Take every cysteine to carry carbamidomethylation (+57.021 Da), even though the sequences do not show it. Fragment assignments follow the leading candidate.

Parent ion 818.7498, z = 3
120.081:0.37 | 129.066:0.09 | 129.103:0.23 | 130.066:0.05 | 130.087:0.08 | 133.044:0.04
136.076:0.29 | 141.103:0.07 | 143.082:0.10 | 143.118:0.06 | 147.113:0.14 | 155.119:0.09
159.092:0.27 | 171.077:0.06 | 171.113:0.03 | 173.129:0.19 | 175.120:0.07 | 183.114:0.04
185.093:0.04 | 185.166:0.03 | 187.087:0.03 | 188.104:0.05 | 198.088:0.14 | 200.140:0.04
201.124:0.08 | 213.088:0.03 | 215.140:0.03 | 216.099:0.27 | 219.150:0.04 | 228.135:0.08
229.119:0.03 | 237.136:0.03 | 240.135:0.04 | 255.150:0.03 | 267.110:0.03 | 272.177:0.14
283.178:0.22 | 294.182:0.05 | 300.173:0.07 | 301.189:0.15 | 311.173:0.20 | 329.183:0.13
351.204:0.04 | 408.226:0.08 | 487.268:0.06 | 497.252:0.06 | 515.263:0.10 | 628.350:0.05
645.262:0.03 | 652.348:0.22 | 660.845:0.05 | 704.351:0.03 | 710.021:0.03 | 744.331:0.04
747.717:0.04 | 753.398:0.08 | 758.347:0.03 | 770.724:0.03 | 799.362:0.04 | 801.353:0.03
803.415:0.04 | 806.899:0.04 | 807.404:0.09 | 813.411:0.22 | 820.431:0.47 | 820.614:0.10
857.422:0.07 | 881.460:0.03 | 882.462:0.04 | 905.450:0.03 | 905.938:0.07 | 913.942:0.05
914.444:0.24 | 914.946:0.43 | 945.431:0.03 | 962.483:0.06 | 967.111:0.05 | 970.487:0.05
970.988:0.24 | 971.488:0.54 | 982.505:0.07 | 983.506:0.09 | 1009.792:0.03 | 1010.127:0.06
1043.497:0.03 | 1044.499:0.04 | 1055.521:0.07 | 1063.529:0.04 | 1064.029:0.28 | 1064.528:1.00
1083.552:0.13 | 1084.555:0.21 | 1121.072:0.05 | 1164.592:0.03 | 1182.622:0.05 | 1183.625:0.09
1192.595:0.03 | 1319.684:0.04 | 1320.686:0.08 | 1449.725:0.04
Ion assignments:
immonium F: 120.081
immonium Y: 136.076
b3: 216.099
immonium W: 159.092
y1-18: 129.103
y6: 652.348
b4-18: 311.173
a4: 301.189
y1: 147.113
b3-18: 198.088
y10: 1083.552
b4: 329.183
b5: 515.263
b2: 129.066
y1-17: 130.087
y7: 753.398
y4: 408.226
y9: 982.505
b5-18: 497.252
a5: 487.268
y2: 294.182
y16^2: 913.942
y17^2: 970.487
b6: 628.350
y11: 1182.622
a3: 188.104
y18^2: 1063.529
y12: 1319.684
y3: 351.204
y8: 881.460
Call: AGSIWINTYEHVTTQTPFGGFK
Probability: 0.99
Mods: none
Formula: C114H164N28O33
Monoisotopic mass: 2453.2016 Da
Intensity explained: 34%
Bonds covered: 16 of 21
Protein: Mitochondrial aldehyde dehydrogenase (692889, Q2F5Y9)
Position in protein: 435-456
Protein's organism: Bombyx mori
Residues the ladder does not order: A1-G2, N7-E10, P17-F18

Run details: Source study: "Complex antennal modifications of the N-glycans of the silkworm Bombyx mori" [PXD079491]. The biological material was derived from Bombyx mori. The sample: extract: HILIC glycopeptide enrichment, trypsin in-solution digest. The protease here was trypsin. Peptides were fragmented with HCD and the spectra were recorded on Q Exactive HF.